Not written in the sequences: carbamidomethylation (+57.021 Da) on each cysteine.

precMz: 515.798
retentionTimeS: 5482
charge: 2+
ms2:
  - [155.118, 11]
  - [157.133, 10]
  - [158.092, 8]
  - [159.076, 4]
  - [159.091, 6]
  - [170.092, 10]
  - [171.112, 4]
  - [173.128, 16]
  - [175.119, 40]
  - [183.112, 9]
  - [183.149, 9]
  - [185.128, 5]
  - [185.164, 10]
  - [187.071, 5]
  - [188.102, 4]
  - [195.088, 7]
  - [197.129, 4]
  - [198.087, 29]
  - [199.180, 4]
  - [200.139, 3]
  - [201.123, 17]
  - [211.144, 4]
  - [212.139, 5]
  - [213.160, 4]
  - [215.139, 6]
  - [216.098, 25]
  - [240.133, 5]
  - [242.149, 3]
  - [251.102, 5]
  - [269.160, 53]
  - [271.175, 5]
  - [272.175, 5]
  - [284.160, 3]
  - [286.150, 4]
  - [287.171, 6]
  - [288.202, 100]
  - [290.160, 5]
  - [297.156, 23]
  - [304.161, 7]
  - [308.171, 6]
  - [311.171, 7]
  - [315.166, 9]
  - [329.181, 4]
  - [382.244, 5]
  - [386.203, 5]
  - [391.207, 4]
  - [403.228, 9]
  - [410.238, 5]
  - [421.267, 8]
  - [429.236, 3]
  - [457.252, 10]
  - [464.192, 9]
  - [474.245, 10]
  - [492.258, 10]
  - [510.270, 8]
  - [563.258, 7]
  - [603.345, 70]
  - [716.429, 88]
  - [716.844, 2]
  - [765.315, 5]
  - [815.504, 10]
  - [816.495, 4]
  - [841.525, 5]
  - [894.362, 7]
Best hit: GGTVLSLDLR, very strong, 99%
Mods: none; Chemical formula: C44H79N13O15; Theoretical neutral mass: 1029.5819 Da; Matched intensity: 63%; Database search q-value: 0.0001; Source protein: O-succinylhomoserine sulfhydrylase (metZ, Q5LTR2); Protein positions: 307-316; Measured neutral mass: 1029.581 Da; Order taken from the database: G1-T3, S6-L7
Peaks accounted for: 288.20 (y_2+) | 716.43 (y_6+) | 603.35 (y_5+) | 175.12 (y_1+) | 198.09 (b_3-H2O+) | 216.10 (b_3+) | 297.16 (b_4-H2O+) | 201.12 (internal TV) | 173.13 (internal TV-CO) | 815.50 (y_7+) | 185.16 (internal VL-CO) | 183.11 (internal TV-H2O) | 315.17 (b_4+) | 403.23 (y_3+) | 158.09 (y_1-NH3+) | 287.17 (a_4+) | 386.20 (y_3-NH3+) | 271.18 (y_2-NH3+) | 410.24 (b_5-H2O+) | 159.08 (internal GT) | 188.10 (a_3+) | 213.16 (internal VL) | 429.24 (internal LSLD)

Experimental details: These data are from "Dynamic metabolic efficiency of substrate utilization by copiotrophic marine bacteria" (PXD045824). The study covers Alteromonas macleodii and Ruegeria pomeroyi DSS-3. Recorded for this sample: strain: DSS-3; material: cells; medium: acetate. Protein digestion was performed with trypsin. Instrument used: Orbitrap Fusion.